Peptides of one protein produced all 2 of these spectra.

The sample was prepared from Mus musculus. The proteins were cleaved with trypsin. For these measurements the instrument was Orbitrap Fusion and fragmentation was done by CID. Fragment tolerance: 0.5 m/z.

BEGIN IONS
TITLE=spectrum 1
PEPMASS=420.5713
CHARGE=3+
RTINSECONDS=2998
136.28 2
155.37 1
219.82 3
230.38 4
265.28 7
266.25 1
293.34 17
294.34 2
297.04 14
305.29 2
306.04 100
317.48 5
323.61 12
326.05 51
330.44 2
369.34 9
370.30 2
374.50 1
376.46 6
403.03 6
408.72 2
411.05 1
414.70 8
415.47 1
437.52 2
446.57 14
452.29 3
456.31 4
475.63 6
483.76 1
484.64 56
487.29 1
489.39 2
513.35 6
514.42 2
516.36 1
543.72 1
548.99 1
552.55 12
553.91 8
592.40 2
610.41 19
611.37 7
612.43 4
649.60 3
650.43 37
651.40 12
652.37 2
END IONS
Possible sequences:
#1 YEK[TMT6plex]PGSPPR (0.99)
Fragment annotation:
y3: 369.34
y4: 456.31
y5: 513.35
y6: 610.41
y6^2: 306.04
y7^2: 484.64
y7^3: 323.61
b2: 293.34
b3: 650.43
b3^2: 326.05
b5^2: 403.03
b6^2: 446.57
y6-H2O: 592.40
a2: 265.28
y6-H2O^2 or y6-NH3^2: 297.04
y3+i: 370.30
y5+i: 514.42
y6+i: 611.37
b3+i: 651.40

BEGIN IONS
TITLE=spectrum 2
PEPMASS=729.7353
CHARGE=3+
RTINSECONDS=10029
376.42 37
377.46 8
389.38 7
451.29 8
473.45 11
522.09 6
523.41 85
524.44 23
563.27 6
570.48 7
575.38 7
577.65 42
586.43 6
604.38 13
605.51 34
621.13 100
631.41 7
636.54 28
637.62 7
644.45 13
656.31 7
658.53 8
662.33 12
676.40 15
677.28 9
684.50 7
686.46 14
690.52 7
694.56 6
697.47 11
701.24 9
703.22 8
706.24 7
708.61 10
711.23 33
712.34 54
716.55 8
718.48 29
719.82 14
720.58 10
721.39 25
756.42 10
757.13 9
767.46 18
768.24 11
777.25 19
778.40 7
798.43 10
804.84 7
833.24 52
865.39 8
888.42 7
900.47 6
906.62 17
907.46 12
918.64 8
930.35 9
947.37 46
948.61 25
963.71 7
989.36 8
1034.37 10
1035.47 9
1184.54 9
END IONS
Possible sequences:
#1 NTFAEITGLSPGVTYLFK[TMT6plex] (0.99)
Fragment annotation:
y1: 376.42
y2: 523.41
y3: 636.54
y5: 900.47
y8^2: 577.65
y9^2: 621.13
y11^2: 706.24
y12^2: 756.42
b5: 563.27
b6: 676.40
b7: 777.25
b9: 947.37
b13^2: 644.45
b16^2: 833.24
b17^2: 906.62
b15-H2O^2: 767.46
y1+i: 377.46
y2+i: 524.44
y3+i: 637.62
b7+i: 778.40

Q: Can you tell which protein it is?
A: Fibronectin (Fn1, P11276).